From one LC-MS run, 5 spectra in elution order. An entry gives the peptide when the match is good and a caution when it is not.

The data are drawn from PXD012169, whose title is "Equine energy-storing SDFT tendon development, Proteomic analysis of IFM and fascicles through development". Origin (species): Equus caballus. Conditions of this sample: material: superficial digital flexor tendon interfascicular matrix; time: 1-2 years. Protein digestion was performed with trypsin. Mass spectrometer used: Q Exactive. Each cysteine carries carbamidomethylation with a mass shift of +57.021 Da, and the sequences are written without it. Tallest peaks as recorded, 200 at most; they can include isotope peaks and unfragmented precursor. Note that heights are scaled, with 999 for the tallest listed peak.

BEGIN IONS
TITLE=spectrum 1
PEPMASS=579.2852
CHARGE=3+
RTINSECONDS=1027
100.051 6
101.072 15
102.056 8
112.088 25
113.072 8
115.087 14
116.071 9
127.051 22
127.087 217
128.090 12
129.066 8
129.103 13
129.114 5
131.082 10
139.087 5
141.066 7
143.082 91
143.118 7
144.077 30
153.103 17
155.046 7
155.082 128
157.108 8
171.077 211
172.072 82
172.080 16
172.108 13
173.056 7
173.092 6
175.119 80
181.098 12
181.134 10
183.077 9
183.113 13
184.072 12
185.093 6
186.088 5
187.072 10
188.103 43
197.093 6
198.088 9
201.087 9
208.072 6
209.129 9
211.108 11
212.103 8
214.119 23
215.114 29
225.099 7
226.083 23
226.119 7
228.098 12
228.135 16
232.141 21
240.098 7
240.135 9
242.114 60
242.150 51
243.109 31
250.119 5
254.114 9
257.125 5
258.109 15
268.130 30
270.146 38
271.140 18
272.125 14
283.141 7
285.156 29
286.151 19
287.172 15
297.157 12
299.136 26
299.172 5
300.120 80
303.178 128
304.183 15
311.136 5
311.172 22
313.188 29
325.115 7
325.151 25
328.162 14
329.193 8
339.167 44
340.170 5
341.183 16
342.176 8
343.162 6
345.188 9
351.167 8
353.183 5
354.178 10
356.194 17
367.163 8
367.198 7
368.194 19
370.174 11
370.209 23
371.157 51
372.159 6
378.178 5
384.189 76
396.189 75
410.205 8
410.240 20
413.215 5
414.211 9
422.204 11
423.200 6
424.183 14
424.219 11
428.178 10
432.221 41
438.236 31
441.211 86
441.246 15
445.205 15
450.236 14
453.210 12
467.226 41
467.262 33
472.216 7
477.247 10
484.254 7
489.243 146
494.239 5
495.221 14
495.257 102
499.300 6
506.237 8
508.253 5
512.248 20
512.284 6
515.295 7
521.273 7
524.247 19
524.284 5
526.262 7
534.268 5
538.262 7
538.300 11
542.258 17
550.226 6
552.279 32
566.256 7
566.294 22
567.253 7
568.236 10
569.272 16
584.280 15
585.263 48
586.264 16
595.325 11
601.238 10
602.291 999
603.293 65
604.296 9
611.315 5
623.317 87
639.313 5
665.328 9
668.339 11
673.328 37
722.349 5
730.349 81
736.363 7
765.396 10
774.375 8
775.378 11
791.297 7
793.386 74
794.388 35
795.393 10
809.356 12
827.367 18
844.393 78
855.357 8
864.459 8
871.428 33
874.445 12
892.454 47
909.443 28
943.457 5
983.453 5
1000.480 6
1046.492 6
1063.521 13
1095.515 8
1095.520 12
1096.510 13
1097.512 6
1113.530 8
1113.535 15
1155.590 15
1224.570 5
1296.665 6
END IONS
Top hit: GPP[Oxidation]GAVGAP[Oxidation]GVNGAP[Oxidation]GEAGR 70%
Peak assignments: 101.072 (int. GA-CO), 102.056 (imm. E), 112.088 (imm. R-NH3), 127.087 (a2), 128.090 (a2+i), 129.066 (int. GA), 129.114 (imm. R), 143.082 (int. P[Oxidation]G-CO), 144.077 (int. NG-CO), 155.082 (b2), 157.108 (y1-H2O), 171.077 (int. P[Oxidation]G), 172.072 (int. NG), 172.080 (int. P[Oxidation]G+i), 173.092 (int. EA-CO), 175.119 (y1), 183.077 (int. EA-H2O), 183.113 (int. PP[Oxidation]-CO), 185.093 (int. AP[Oxidation]), 187.072 (int. GE), 201.087 (int. EA), 211.108 (int. PP[Oxidation]), 214.119 (int. VN), 215.114 (y2-NH3), 228.135 (int. GAV), 232.141 (y2), 240.098 (int. GEA-H2O), 240.135 (a3), 242.114 (int. P[Oxidation]GA), 243.109 (int. NGA), 250.119 (b3-H2O), 258.109 (int. GEA), 268.130 (b3), 270.146 (int. P[Oxidation]GV), 271.140 (int. GVN), 285.156 (int. GAVG), 286.151 (y3-NH3), 297.157 (a4), 299.136 (int. GAP[Oxidation]G), 299.172 (int. AVGA), 300.120 (int. P[Oxidation]GE), 303.178 (y3), 304.183 (y3+i), 325.151 (b4), 328.162 (y7-H2O²⁺), 339.167 (int. PP[Oxidation]GA), 340.170 (int. PP[Oxidation]GA+i), 341.183 (int. P[Oxidation]GAV), 342.176 (int. VNGA), 368.194 (a5), 371.157 (int. AP[Oxidation]GE), 372.159 (int. AP[Oxidation]GE+i), 378.178 (b5-H2O), 384.189 (int. P[Oxidation]GVN), 396.189 (b5), 414.211 (y4-H2O), 428.178 (int. P[Oxidation]GEAG), 432.221 (y4), 438.236 (int. PP[Oxidation]GAV), 441.211 (int. P[Oxidation]GVNG), 467.262 (a6), 477.247 (b6-H2O), 489.243 (y5), 495.257 (b6), 512.248 (int. P[Oxidation]GVNGA), 524.284 (a7), 534.268 (b7-H2O), 552.279 (b7), 584.280 (y6-H2O), 585.263 (y6-NH3), 586.264 (y6-NH3+i), 595.325 (a8), 602.291 (y6), 603.293 (y6+i), 604.296 (y6+2i), 623.317 (b8), 673.328 (y7), 730.349 (y8), 736.363 (b9), 765.396 (a10), 775.378 (b10-H2O), 793.386 (b10), 794.388 (b10+i), 795.393 (b10+2i), 827.367 (y9-NH3), 844.393 (y9), 864.459 (a11), 874.445 (b11-H2O), 892.454 (b11), 943.457 (y10), 983.453 (y11-NH3), 1000.480 (y11), 1046.492 (b13-NH3), 1063.521 (b13), 1095.520 (y12-H2O), 1096.510 (y12-NH3), 1097.512 (y12-NH3+i), 1113.535 (y12), 1224.570 (y14-NH3)

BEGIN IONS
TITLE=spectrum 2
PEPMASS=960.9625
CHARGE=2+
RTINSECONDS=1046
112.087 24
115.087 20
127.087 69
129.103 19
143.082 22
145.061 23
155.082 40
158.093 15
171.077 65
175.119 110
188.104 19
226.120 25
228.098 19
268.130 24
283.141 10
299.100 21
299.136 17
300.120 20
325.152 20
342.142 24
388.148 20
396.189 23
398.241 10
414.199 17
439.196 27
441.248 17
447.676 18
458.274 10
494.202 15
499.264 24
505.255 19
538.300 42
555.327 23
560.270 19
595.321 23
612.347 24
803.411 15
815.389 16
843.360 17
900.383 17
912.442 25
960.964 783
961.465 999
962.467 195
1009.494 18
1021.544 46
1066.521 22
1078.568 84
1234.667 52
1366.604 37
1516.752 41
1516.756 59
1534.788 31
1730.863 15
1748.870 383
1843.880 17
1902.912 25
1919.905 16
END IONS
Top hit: GDSGAP[Oxidation]GERGPP[Oxidation]GAAGPP[Oxidation]GLR 35%
Peak assignments: 112.087 (imm. R-NH3), 115.087 (int. AA-CO), 127.087 (int. GP-CO), 143.082 (int. AA), 145.061 (a2), 155.082 (int. GP), 158.093 (y1-NH3), 171.077 (int. P[Oxidation]G), 175.119 (y1), 226.120 (int. AGP), 268.130 (int. GPP[Oxidation]), 299.100 (b4-H2O), 299.136 (int. GAP[Oxidation]G), 300.120 (int. P[Oxidation]GE), 325.152 (int. GPP[Oxidation]G), 388.148 (b5), 441.248 (y4-NH3), 458.274 (y4), 538.300 (y5-NH3), 555.327 (y5), 595.321 (y6-NH3), 612.347 (y6), 843.360 (b9), 900.383 (b10), 960.964 (precursor²⁺), 961.465 (precursor²⁺+i), 1021.544 (y11), 1078.568 (y12), 1234.667 (y13), 1366.604 (b16), 1516.752 (y16-NH3), 1730.863 (y19-H2O), 1748.870 (y19)

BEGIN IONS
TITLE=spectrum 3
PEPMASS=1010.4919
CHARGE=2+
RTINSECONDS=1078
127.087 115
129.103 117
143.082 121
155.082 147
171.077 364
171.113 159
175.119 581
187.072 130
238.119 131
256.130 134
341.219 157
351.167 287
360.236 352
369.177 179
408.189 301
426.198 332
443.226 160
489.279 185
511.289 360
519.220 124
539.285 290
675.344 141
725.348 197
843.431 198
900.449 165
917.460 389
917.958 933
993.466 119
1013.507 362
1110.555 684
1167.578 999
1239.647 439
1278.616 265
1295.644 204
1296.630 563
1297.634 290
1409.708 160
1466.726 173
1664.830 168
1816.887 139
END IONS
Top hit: GEP[Oxidation]GPTGIQGPP[Oxidation]GPAGEEGKR 70%
Peak assignments: 127.087 (int. GP-CO), 143.082 (int. P[Oxidation]G-CO), 155.082 (int. GP), 171.077 (int. P[Oxidation]G), 171.113 (int. GI), 175.119 (y1), 187.072 (b2), 238.119 (int. GPT-H2O), 256.130 (int. GPT), 360.236 (y3), 369.177 (int. P[Oxidation]GPT), 426.198 (int. P[Oxidation]GPTG), 489.279 (y4), 539.285 (int. P[Oxidation]GPTGI), 675.344 (y6), 725.348 (b8), 843.431 (y8), 900.449 (y9), 917.460 (y19²⁺), 1013.507 (y10), 1110.555 (y11), 1167.578 (y12), 1278.616 (y13-NH3), 1295.644 (y13), 1816.887 (y19-NH3)

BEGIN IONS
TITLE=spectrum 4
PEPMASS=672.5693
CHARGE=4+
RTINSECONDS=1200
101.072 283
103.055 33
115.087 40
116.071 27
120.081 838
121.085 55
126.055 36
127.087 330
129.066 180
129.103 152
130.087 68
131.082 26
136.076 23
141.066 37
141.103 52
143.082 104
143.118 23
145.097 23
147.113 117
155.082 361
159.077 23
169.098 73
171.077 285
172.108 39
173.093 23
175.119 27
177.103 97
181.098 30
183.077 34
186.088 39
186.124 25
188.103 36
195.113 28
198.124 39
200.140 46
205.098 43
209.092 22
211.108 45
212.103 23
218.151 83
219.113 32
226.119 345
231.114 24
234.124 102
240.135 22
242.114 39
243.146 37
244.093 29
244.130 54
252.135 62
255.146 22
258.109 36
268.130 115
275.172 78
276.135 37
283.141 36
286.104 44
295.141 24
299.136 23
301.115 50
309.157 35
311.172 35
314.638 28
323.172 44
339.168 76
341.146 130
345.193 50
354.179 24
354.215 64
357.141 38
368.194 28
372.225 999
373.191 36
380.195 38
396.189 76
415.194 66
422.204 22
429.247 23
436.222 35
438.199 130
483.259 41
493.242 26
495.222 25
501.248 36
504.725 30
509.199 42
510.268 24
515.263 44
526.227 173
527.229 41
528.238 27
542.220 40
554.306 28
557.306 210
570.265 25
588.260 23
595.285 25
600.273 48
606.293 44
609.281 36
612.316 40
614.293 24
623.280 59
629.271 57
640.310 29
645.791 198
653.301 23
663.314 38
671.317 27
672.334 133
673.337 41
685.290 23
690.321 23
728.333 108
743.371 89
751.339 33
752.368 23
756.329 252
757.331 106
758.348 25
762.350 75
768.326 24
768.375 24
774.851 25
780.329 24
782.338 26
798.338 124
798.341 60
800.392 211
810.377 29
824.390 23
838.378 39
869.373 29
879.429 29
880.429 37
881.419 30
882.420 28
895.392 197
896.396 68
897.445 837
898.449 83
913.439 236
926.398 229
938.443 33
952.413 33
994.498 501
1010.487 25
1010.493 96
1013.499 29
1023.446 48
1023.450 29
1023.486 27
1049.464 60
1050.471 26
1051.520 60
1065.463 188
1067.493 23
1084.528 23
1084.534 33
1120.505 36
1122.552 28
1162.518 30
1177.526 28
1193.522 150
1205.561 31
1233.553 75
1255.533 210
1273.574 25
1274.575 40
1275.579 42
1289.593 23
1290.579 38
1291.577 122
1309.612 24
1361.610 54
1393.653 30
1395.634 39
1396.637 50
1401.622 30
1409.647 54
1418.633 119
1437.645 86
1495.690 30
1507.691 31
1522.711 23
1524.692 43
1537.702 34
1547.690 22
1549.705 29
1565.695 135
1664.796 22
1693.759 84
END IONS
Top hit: GAP[Oxidation]GDRGEP[Oxidation]GPP[Oxidation]GPAGFAGPPGADGQPGAK 70%
Peak assignments: 101.072 (a2), 120.081 (imm. F), 121.085 (imm. F+i), 127.087 (int. GP-CO), 129.066 (b2), 129.103 (y1-H2O), 130.087 (y1-NH3), 141.103 (int. PA-CO), 143.082 (int. P[Oxidation]G-CO), 147.113 (y1), 155.082 (int. GP), 169.098 (int. PA), 171.077 (int. P[Oxidation]G), 177.103 (int. GF-CO), 186.088 (int. GQ), 195.113 (int. PP), 198.124 (int. QP-CO), 200.140 (y2-H2O), 205.098 (int. GF), 211.108 (int. PP[Oxidation]), 218.151 (y2), 219.113 (int. FA), 226.119 (int. QP), 242.114 (b3), 244.093 (int. GAD), 252.135 (int. GPP), 268.130 (int. P[Oxidation]GP), 275.172 (y3), 276.135 (int. AGF), 283.141 (int. GQP), 286.104 (int. P[Oxidation]GD), 299.136 (b4), 301.115 (int. DGQ), 309.157 (int. GPPG), 323.172 (int. AGPP), 339.168 (int. P[Oxidation]GPA), 341.146 (int. PGAD), 354.179 (int. QPGA), 354.215 (y4-H2O), 357.141 (int. AP[Oxidation]GD), 372.225 (y4), 373.191 (int. PAGF), 396.189 (int. P[Oxidation]GPAG), 436.222 (int. PP[Oxidation]GPA), 438.199 (int. P[Oxidation]GPP[Oxidation]G), 483.259 (y5-NH3), 493.242 (int. PP[Oxidation]GPAG), 495.222 (int. PPGADG), 501.248 (int. PAGFAG), 526.227 (int. PGADGQ), 527.229 (int. PGADGQ+i), 528.238 (int. PGADGQ+2i), 557.306 (y6), 570.265 (b6), 588.260 (b13-H2O²⁺), 609.281 (b7-H2O), 645.791 (b14²⁺), 728.333 (a8), 743.371 (y8), 756.329 (b8), 757.331 (b8+i), 800.392 (y9), 824.390 (y19-NH3²⁺), 838.378 (b19-H2O²⁺), 869.373 (b9), 879.429 (y10-H2O), 897.445 (y10), 898.449 (y10+i), 926.398 (b10), 994.498 (y11), 1023.446 (b11), 1051.520 (y12), 1122.552 (y13), 1193.522 (b13), 1290.579 (b14), 1309.612 (y15-NH3), 1361.610 (b15), 1418.633 (b16), 1537.702 (a17), 1547.690 (b17-H2O), 1565.695 (b17), 1664.796 (y19), 1693.759 (b19)

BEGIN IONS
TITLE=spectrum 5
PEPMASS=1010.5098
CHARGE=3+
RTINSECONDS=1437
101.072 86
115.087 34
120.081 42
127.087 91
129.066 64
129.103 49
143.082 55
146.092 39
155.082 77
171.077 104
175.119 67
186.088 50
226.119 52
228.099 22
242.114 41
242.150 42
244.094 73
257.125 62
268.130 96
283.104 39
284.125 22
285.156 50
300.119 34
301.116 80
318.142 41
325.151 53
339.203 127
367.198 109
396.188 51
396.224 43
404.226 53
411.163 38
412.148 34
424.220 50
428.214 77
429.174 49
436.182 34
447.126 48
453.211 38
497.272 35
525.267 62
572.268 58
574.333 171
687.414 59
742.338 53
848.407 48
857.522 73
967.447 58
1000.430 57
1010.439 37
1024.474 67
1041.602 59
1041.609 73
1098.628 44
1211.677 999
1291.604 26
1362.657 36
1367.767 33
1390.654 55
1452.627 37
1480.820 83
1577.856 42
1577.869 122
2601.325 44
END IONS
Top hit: GDAGQP[Oxidation]GEKGSP[Oxidation]GPQGPP[Oxidation]GVP[Oxidation]GPSGLIGITGAR 35%
Peak assignments: 101.072 (imm. Q), 127.087 (int. GP-CO), 129.066 (int. AG), 143.082 (int. P[Oxidation]G-CO), 155.082 (int. GP), 171.077 (int. P[Oxidation]G), 175.119 (y1), 186.088 (int. GQ), 226.119 (int. PQ), 242.114 (int. QP[Oxidation]), 244.094 (b3), 257.125 (int. AGQ), 268.130 (int. P[Oxidation]GP), 283.104 (b4-H2O), 300.119 (int. P[Oxidation]GE), 301.116 (b4), 325.151 (int. GPP[Oxidation]G), 367.198 (int. PP[Oxidation]GV), 396.188 (int. P[Oxidation]GPQ), 404.226 (y4), 411.163 (b5-H2O), 412.148 (b5-NH3), 428.214 (int. P[Oxidation]GEK), 429.174 (b5), 453.211 (int. P[Oxidation]GPQG), 525.267 (int. P[Oxidation]GPSGL), 572.268 (int. P[Oxidation]GEKGS), 574.333 (y6), 687.414 (y7), 857.522 (y9), 1000.430 (b11), 1041.602 (y11), 1098.628 (y12), 1211.677 (y13), 1367.767 (y15), 1452.627 (b16), 1480.820 (y16), 1577.869 (y17), 2601.325 (y28)